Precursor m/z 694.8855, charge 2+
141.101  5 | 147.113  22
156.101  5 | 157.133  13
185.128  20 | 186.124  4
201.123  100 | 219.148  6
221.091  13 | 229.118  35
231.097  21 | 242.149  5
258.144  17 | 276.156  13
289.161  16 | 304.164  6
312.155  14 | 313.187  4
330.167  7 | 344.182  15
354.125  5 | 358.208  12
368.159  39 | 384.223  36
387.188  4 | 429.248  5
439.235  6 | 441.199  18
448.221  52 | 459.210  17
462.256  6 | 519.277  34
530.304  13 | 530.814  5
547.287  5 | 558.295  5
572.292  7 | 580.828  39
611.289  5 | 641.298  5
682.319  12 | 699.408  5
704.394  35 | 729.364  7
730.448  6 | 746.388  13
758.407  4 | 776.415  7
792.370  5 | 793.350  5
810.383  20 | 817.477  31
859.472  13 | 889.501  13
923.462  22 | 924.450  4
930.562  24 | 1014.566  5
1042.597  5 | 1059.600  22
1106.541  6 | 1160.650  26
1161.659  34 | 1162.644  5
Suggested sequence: DITELIK[Carbamidomethyl]GSVEK
ID confidence: very likely, 90%
Error: +0.4 ppm; Explained intensity: 56%; Bonds covered: 9 of 11; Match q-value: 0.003; Measured neutral mass: 1387.756 Da; Order not shown by the fragments: D1-I2, S9-V10
Fragment matches:
m/z 147.113: y1
m/z 201.123: a2
m/z 229.118: b2
m/z 231.097: internal TE
m/z 258.144: y2-H2O
m/z 276.156: y2
m/z 312.155: b3-H2O
m/z 330.167: b3
m/z 344.182: internal ITE
m/z 429.248: internal K[Carbamidomethyl]GSV
m/z 441.199: b4-H2O
m/z 459.210: b4
m/z 462.256: y4
m/z 519.277: y5
m/z 530.304: y9^2+
m/z 572.292: b5
m/z 580.828: y10^2+
m/z 704.394: y6
m/z 817.477: y7
m/z 930.562: y8
m/z 1059.600: y9
m/z 1160.650: y10
m/z 1161.659: y10 isotope

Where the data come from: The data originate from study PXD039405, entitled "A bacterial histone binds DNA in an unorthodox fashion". Sample conditions: organism: Bdellovibrio bacteriovorus; material: cells; extract: whole cell extract; method: Q Exactive, HCD, 120 min gradient. Protein cleavage by trypsin. Method used for fragmentation: HCD.